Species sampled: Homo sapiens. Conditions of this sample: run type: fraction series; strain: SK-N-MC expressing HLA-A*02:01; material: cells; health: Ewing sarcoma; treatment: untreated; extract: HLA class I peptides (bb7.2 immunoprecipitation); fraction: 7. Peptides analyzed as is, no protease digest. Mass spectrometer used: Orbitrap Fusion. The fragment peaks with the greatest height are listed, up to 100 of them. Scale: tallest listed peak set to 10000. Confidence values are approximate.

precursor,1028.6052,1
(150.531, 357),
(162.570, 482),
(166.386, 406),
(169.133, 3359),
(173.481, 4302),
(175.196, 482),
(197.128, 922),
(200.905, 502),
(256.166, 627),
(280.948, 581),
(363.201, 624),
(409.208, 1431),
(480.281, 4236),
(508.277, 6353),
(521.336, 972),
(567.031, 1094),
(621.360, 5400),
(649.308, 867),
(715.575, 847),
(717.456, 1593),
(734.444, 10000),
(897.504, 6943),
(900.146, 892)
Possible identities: {"[-17.0265]-QLSPVLLYL": 0.99}
Monoisotopic mass: 1027.5954 Da
Error: +2.5 ppm
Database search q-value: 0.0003
Protein's organism: Homo sapiens
Observed mass: 1027.598 Da
Residues the ladder does not order: Q1-S3
Interpreted peaks: 521.336 -> y4 | 717.456 -> y6 | 409.208 -> b4 | 508.277 -> b5 | 621.360 -> b6 | 734.444 -> b7 | 897.504 -> b8 | 197.128 -> a2 | 480.281 -> a5